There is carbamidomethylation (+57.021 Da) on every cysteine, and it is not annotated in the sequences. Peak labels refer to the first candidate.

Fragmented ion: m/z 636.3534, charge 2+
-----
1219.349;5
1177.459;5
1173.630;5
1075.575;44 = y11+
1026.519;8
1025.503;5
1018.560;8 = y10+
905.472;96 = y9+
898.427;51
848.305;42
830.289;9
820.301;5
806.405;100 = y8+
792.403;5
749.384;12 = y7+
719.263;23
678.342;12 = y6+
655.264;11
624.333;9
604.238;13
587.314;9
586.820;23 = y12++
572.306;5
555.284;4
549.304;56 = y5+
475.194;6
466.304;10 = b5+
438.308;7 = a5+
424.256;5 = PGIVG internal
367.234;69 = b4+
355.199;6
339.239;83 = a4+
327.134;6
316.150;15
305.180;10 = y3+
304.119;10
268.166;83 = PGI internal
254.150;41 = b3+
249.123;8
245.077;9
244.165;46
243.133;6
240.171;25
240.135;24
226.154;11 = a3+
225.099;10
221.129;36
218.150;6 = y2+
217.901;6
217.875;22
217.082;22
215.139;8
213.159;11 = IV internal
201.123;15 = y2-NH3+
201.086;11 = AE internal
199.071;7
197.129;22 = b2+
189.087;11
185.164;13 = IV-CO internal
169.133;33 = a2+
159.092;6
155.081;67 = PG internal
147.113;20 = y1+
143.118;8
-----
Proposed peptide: VPGIVGAEPFSAK
Probability: 0.99
Molecular formula: C59H94N14O17
Calculated mass: 1270.6921 Da
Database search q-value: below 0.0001
Protein: FRAS1-related extracellular matrix protein 2 (FREM2, F1MFH3)
Residues: 2513-2525
Stretches of unproven order: P9-F10
Likely interfering peptide: HSSYEDELSEVLEKPNDQAEPK/4 at m/z 636.80, with b2+ at 225.099, y2+ at 244.165, b4+ at 475.194, y5+ at 572.306, b5+ at 604.238, b6+ at 719.263, b7+ at 848.305, y8+ at 898.427, y9+ at 1026.519, b10+ at 1177.459

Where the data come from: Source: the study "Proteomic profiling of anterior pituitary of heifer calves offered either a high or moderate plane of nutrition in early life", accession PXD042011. The analysed material came from Bos taurus. The study asks how an enhanced plane of nutrition in early life affects the anterior pituitary proteome of heifer calves. Calves were fed a high or moderate plane of nutrition from 3 to 21 weeks of age. Anterior pituitary tissue was then harvested for label-free proteomics. Experimental condition: material: anterior pituitary; time: 21 weeks of age. Cleavage enzyme: trypsin. Spectra from Q Exactive HF, fragmentation method HCD.